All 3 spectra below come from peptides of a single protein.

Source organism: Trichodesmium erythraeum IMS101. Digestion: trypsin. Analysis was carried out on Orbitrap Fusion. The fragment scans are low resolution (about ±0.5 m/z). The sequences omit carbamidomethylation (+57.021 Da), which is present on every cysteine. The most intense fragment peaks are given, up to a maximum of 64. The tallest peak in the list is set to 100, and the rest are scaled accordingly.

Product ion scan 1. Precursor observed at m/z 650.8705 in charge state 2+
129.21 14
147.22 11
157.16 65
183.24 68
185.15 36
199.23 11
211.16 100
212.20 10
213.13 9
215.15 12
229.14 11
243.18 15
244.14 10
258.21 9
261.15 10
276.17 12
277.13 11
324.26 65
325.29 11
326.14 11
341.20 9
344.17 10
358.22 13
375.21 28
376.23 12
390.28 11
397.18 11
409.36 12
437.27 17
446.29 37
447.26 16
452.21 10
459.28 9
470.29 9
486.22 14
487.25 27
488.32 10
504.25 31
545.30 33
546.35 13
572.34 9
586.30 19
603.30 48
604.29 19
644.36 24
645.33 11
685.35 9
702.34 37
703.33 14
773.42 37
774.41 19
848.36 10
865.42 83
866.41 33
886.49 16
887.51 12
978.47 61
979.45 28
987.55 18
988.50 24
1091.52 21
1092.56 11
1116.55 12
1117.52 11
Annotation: y1 at 147.22; y2 at 276.17; y4 at 446.29; y5 at 545.30; y6 at 644.36; y7 at 773.42; y8 at 886.49; y9 at 987.55; y10 at 1116.55; b2 at 185.15; b4-H2O at 397.18; a2 at 157.16; y5 isotope at 546.35; y6 isotope at 645.33; y7 isotope at 774.41
Possible sequences: {"ALETLEVVGLEK": 0.99}

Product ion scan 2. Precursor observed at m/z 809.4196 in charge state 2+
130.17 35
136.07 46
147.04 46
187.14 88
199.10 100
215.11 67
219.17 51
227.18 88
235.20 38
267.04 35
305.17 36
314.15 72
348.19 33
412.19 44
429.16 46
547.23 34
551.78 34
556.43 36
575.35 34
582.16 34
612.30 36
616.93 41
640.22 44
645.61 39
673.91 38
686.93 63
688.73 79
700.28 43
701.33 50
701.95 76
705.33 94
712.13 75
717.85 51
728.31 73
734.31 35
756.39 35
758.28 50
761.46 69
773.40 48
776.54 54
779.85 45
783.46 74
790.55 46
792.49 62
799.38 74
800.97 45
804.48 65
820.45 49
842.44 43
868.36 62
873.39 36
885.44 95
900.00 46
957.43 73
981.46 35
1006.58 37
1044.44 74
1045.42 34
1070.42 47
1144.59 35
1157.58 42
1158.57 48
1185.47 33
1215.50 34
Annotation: y1 at 147.04; y6 at 705.33; y7 at 820.45; y8 at 957.43; y9 at 1044.44; y10 at 1157.58; b2 at 215.11; b3 at 314.15; a2 at 187.14; y9 isotope at 1045.42
Possible sequences: {"TIVFISHDMQEGLK": 0.99}

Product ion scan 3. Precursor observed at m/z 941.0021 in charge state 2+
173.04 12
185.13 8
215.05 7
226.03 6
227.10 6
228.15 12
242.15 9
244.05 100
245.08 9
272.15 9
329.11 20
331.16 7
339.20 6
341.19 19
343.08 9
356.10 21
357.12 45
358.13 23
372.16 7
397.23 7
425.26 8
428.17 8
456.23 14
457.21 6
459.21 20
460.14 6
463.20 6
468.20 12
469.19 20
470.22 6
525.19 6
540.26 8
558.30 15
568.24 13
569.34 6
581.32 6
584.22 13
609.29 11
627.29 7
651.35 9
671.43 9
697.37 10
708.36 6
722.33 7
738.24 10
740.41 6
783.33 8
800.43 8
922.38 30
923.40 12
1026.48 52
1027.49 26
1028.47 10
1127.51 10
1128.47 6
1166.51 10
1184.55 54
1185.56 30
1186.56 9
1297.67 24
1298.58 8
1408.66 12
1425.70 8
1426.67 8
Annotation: y3 at 358.13; y4 at 459.21; y5 at 558.30; y6 at 671.43; y7 at 800.43; y9 at 1026.48; y10 at 1127.51; y11 at 1184.55; y12 at 1297.67; y13 at 1425.70; b2 at 173.04; b4 at 357.12; b5 at 456.23; b6 at 584.22; b7 at 697.37; y2-NH3 at 227.10; y3-NH3 at 341.19; y5-H2O at 540.26; y7-NH3 at 783.33; y11-H2O at 1166.51; y13-NH3 at 1408.66; b3-H2O at 226.03; b4-H2O at 339.20; a4 at 329.11; a5 at 428.17; b3 or y2 at 244.05; b5 isotope at 457.21; y4 isotope at 460.14; y9 isotope at 1027.49; y10 isotope at 1128.47; y11 isotope at 1185.56; y12 isotope at 1298.58; y13 isotope at 1426.67
Possible sequences: {"DGAIVQLGTPEELVTNPK": 0.99}

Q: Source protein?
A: Glycine betaine/L-proline ABC transporter, ATPase subunit (Tery_4109, Q10XA7).

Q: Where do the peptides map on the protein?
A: ALETLEVVGLEK (155-166), TIVFISHDMQEGLK (227-240), DGAIVQLGTPEELVTNPK (250-267).

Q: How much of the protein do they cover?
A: 44 of 407 residues; coverage 11%.